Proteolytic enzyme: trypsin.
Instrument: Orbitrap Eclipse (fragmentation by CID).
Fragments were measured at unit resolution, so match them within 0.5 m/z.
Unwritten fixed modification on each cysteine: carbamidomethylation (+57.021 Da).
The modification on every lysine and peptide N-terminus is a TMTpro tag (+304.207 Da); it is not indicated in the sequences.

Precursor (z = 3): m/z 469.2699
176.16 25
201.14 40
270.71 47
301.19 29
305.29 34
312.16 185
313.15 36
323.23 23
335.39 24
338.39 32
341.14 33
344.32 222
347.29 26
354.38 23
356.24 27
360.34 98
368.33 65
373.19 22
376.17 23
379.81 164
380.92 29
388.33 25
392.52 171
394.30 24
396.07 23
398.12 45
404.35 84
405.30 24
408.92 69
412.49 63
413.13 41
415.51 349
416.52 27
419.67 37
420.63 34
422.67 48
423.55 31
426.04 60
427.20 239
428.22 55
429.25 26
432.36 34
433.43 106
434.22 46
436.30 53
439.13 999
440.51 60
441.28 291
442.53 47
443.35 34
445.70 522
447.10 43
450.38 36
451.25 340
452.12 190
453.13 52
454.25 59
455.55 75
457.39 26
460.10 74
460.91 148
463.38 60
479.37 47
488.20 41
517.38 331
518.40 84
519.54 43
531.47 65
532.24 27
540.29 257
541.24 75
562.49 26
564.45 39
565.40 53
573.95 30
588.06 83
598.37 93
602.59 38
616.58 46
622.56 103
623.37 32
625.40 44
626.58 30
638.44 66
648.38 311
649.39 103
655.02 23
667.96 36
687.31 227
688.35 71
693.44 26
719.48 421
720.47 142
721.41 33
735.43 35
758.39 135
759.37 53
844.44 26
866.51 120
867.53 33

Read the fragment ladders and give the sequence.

At charge 3+, a precursor m/z of 469.2699 gives a neutral mass of 1404.788 Da.

The y series is read from the C-terminus and starts from water plus a proton (19.018):
y2 312.16: +293.14 = a gap (could be H + R, in either order)
y3 427.20: +115.04 = D
y4 540.29: +113.09 = L/I
y5 687.31: +147.02 = F
y6 758.39: +71.08 = A
Remaining mass between the last y ion and MH+: 647.41 = a stretch that the mass alone does not identify

b-ion ladder, read starting at the N-terminus, from a single proton (1.007):
b1 404.35: +403.34 = V with the terminal +304.21
b2 517.38: +113.03 = L/I
b3 648.38: +131.00 = M
b4 719.48: +71.10 = A
b5 866.51: +147.03 = F

These steps get as far as VLMAFLD<293.14>, leaving the gaps open. Read L as L or I.

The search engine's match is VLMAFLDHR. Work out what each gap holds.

Gap 293.14 -> HR (293.160)
Peptide mass: 1404.787 Da (calculated).

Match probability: 99%
Peak labels:
312.16 → y2+
344.32 → y5++
360.34 → b4++
379.81 → y6++
404.35 → b1+
405.30 → b1+ 13C
427.20 → y3+
428.22 → y3+ 13C
445.70 → y7++
517.38 → b2+
518.40 → b2+ 13C
540.29 → y4+
541.24 → y4+ 13C
648.38 → b3+
649.39 → b3+ 13C
687.31 → y5+
688.35 → y5+ 13C
719.48 → b4+
720.47 → b4+ 13C
758.39 → y6+
759.37 → y6+ 13C
866.51 → b5+
867.53 → b5+ 13C